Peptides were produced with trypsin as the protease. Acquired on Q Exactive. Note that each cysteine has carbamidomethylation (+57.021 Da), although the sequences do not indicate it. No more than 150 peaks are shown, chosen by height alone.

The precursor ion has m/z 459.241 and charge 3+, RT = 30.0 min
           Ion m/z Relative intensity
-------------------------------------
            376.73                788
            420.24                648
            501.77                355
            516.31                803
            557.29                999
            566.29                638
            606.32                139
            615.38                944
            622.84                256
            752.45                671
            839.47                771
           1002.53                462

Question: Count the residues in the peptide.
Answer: 11 residues long.

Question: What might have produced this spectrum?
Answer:
* MLEYSHVEVLR: firm

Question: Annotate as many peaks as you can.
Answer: 557.29 (y9-H2O++), 615.38 (y5), 516.31 (y4), 376.73 (y6++), 839.47 (y7), 752.45 (y6), 420.24 (y7++), 566.29 (y9++), 1002.53 (y8), 501.77 (y8++), 622.84 (y10++)

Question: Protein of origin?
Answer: Arginine--tRNA ligase, chloroplastic/mitochondrial (EMB1027, O23247), residues 213 to 223; the same sequence is also encoded elsewhere (other genes: 3).

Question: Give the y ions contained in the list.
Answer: y4, y5, y6, y7, y8, y9 and y10.

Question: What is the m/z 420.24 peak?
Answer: The peak at m/z 420.24 is the ion y7++, which here means the last 7 residues (SHVEVLR), charge 2+.